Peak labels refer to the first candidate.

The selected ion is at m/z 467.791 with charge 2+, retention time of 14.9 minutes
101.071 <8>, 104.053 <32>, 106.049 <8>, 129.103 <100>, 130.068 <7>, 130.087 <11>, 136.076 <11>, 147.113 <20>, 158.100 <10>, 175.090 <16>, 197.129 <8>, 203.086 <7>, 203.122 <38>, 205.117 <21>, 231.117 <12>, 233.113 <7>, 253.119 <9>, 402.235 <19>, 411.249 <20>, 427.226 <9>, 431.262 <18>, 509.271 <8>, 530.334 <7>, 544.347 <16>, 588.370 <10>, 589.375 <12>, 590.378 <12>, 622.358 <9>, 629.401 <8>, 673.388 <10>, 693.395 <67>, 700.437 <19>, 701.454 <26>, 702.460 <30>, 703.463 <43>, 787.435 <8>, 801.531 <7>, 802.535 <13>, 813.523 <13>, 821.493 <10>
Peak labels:
y1 +K	147.113
y4 +NTF	509.271
y5 +L	622.358
y6 +A	693.395
y7 +K	821.493
y7^2	411.249
y1-H2O	129.103
y1-NH3	130.087
Putative IDs:
  LKALNTFK - near certain
Modified residues: none | Elemental formula: C44H75N11O11 | Explained intensity: 34% | Backbone bonds with an ion: 5 of 7 | Protein match: Tetrahydromethanopterin:alpha-L-glutamate ligase (mptN, Q6LZC7) | Residues: 160-167 | Taxon: Methanococcus maripaludis | Precursor neutral mass: 933.567 Da | Stretches of unproven order: N5-F7
Probable second peptide in the scan: MAEGAQLAVKPSAK (3+, m/z 467.59): b2 203.086, y4 402.235, y5 530.334, y6 629.401, y7 700.437, y8 813.523

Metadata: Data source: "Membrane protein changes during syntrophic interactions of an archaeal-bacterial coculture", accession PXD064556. Species in the dataset: Nitratidesulfovibrio vulgaris str. Hildenborough and Methanococcus maripaludis S2. The sample: treatment: monoculture; material: whole cells; medium: CCMA medium, anaerobic, 37 °C; time: stationary phase. The proteins had been digested by trypsin. Spectra were recorded on Orbitrap Exploris 480 using HCD fragmentation.